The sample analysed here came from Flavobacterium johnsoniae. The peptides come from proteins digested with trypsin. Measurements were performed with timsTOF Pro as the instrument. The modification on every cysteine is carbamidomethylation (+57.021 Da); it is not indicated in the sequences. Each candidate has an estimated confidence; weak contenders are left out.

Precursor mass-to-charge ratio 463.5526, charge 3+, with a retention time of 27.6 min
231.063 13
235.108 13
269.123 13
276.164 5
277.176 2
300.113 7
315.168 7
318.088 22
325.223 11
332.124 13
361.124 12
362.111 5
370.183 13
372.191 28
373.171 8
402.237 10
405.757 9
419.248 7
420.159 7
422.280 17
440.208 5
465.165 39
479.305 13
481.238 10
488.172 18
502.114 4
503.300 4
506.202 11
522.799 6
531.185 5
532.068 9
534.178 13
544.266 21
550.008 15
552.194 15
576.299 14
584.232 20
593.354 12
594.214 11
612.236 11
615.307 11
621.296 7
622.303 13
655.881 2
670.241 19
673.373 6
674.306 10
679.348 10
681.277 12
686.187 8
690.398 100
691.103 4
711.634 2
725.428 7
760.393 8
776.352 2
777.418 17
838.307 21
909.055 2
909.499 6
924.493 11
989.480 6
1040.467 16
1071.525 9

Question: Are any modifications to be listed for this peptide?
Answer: No, there is none to report.

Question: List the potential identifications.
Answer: FSDDFSPNGFKK
Confidence: 0.99

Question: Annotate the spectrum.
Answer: 235.108 (b2); 332.124 (b3-H2O); 422.280 (y3); 465.165 (b4); 479.305 (y4); 593.354 (y5); 594.214 (b5-H2O); 612.236 (b5); 621.296 (y11++); 673.373 (y6-NH3); 690.398 (y6); 760.393 (y7-NH3); 777.418 (y7); 924.493 (y8)

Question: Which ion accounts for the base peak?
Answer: The peak at m/z 690.398 is the ion y6, which here means the last 6 residues (PNGFKK), charge 1+.

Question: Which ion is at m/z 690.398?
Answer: The ion y6 gives the peak at m/z 690.398; it corresponds to the last 6 residues (PNGFKK), charge 1+.